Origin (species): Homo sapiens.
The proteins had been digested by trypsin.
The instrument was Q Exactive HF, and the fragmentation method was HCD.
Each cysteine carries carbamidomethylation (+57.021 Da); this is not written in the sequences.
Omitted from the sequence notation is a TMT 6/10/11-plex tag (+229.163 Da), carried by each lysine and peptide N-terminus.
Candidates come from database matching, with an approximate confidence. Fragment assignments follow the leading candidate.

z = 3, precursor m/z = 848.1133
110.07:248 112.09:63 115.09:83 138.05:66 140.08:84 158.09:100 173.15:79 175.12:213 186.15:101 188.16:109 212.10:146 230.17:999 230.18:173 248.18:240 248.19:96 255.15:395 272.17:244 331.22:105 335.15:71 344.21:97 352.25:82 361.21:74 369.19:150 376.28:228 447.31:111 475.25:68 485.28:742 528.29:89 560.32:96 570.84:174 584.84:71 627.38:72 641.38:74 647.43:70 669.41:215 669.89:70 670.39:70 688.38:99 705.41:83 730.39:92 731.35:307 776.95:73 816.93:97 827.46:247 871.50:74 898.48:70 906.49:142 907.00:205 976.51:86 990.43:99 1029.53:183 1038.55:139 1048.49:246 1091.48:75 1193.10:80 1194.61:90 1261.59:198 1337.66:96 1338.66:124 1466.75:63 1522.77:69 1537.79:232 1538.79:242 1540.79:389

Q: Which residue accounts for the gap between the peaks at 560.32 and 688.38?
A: It works out to 128.06, which fits glutamine (Q) (residue mass 128.06).

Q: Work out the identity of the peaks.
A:
y1: 175.12
y2: 272.17
y4: 485.28
y6: 731.35
y9: 990.43
y10: 1091.48
y12: 1261.59
b1: 331.22
b3: 560.32
b4: 688.38
b7 2+: 528.29
b8 2+: 584.84
b9 2+: 641.38
b10 2+: 669.89
b12 2+: 776.95
b15 2+: 906.49
b17 2+: 1029.53
y1-NH3: 158.09
y2-NH3: 255.15
y3-NH3: 369.19
b5-NH3: 827.46
b7-NH3: 1038.55
immonium R-NH3: 112.09
intact tag: 230.17
b10 2+ 13C: 670.39
b15 2+ 13C: 907.00

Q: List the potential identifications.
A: TQTQRPNLIGLTSGDMDVNPR (prob. 99%)

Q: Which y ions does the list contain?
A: y1, y2, y4, y6, y9, y10 and y12.